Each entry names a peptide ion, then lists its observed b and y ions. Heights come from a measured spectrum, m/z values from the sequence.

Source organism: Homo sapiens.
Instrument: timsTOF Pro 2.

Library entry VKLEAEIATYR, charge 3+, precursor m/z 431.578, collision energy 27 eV
175.119  0.49 <y1>
439.230  1.00 <y3>
510.267  0.39 <y4>
541.334  0.35 <b5>
623.351  0.48 <y5>
670.377  0.70 <b6>

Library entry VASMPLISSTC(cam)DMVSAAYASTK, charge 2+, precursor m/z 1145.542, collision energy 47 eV
335.193  0.44 <y3>
389.185  0.17 <b4>
486.238  0.89 <b5>
569.293  1.00 <y5>
599.322  0.57 <b6>
640.330  0.92 <y6>
711.367  0.40 <y7>
712.406  0.16 <b7>
798.399  0.94 <y8>
799.438  0.17 <b8>
886.470  0.63 <b9>
1143.535  0.40 <y11>
1147.549  0.16 <b11>
1303.566  0.89 <y12>
1393.616  0.17 <b13>
1491.645  0.38 <y14>
1492.684  0.16 <b14>
1578.677  0.89 <y15>
1579.716  0.60 <b15>
1691.761  0.40 <y16>

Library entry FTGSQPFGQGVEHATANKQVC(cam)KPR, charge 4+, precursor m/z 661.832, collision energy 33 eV
306.145  1.00 <b3>
394.216  0.34 <y6²⁺>
521.235  0.91 <b5>
550.803  0.66 <y9²⁺>
560.297  0.78 <y4>
636.846  0.46 <y11²⁺>
659.366  0.74 <y5>
705.375  0.43 <y12²⁺>
769.896  0.17 <y13²⁺>
787.424  0.34 <y6>
847.941  0.68 <y15²⁺>
911.971  0.18 <y16²⁺>
940.481  0.15 <y17²⁺>
1014.016  0.77 <y18²⁺>
1029.562  0.54 <y8>
1062.542  0.83 <y19²⁺>
1201.647  0.37 <y10>
1272.684  0.34 <y11>

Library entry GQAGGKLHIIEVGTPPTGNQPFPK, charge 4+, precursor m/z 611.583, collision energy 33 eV
244.166  0.77 <y2>
375.206  0.93 <b8²⁺>
391.234  1.00 <y3>
431.748  0.19 <b9²⁺>
488.287  0.74 <y4>
488.290  0.42 <b10²⁺>
499.262  0.42 <b6>
541.785  0.49 <y10²⁺>
552.812  0.81 <b11²⁺>
749.405  0.18 <b8>
862.489  0.72 <b9>
888.457  0.37 <y8>
978.518  0.40 <b20²⁺>
985.510  0.65 <y9>

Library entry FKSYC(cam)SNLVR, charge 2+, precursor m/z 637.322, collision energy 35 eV
274.187  0.17 <y2>
276.171  0.15 <b2>
363.203  0.09 <b3>
387.271  0.11 <y3>
501.314  0.09 <y4>
526.266  0.12 <b4>
588.346  0.13 <y5>
686.297  0.07 <b5>
748.377  0.23 <y6>
887.372  0.03 <b7>
911.440  0.26 <y7>
998.472  1.00 <y8>
1000.456  0.16 <b8>

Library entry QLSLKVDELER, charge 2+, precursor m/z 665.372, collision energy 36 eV
329.182  1.00 <b3>
546.288  0.36 <y4>
661.315  0.16 <y5>
760.384  0.75 <y6>
888.479  0.46 <y7>
1001.563  0.61 <y8>
1088.595  0.84 <y9>

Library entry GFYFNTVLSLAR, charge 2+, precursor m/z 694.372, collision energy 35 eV
359.240  0.13 <y3>
368.160  0.35 <b3>
446.272  0.48 <y4>
559.356  0.62 <y5>
629.272  0.13 <b5>
658.425  0.47 <y6>
759.472  0.40 <y7>
829.388  0.49 <b7>
873.515  0.59 <y8>
1020.584  1.00 <y9>
1183.647  0.11 <y10>

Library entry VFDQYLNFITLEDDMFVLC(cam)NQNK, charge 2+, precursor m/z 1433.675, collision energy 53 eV
663.288  0.53 <y5>
776.372  1.00 <y6>
875.440  0.20 <y7>
1140.572  0.45 <b9>
1625.730  0.49 <y13>

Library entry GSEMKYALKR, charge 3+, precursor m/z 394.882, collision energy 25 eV
303.214  0.39 <y2>
389.750  0.37 <y6²⁺>
416.298  0.25 <y3>
487.335  0.48 <y4>
650.398  1.00 <y5>
778.493  0.60 <y6>
909.534  0.69 <y7>

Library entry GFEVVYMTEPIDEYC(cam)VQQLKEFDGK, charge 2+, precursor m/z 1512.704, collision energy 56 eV
334.140  0.77 <b3>
466.230  0.33 <y4>
532.277  0.35 <b5>
595.272  0.46 <y5>
695.340  1.00 <b6>
723.367  0.29 <y6>
826.380  0.14 <b7>
836.451  0.38 <y7>
927.428  0.49 <b8>
1351.667  0.33 <y11>
1514.731  0.16 <y12>